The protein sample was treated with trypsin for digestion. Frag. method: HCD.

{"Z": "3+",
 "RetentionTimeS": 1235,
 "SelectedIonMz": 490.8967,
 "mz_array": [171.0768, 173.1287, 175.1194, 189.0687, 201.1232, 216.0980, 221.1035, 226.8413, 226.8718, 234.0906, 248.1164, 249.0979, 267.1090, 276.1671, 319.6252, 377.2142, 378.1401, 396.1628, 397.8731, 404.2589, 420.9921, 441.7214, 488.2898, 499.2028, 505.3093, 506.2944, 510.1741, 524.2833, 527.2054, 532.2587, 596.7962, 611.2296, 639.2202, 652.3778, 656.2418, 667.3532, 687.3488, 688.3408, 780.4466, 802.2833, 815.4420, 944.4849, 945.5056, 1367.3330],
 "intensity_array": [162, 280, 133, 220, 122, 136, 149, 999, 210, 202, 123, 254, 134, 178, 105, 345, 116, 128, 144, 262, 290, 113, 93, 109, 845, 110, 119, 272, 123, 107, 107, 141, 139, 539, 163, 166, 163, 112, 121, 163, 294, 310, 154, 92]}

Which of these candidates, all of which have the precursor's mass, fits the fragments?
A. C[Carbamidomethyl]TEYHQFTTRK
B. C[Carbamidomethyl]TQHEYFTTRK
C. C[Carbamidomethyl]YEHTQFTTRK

B, sequence C[Carbamidomethyl]TQHEYFTTRK.

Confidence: 0.99
What each peak is: 234.0906 (a2), 319.6252 (b5-18(2+)), 404.2589 (y3), 505.3093 (y4), 510.1741 (b4-17), 527.2054 (b4), 596.7962 (y9-17(2+)), 639.2202 (b5-17), 652.3778 (y5), 656.2418 (b5), 802.2833 (b6-17), 815.4420 (y6), 944.4849 (y7)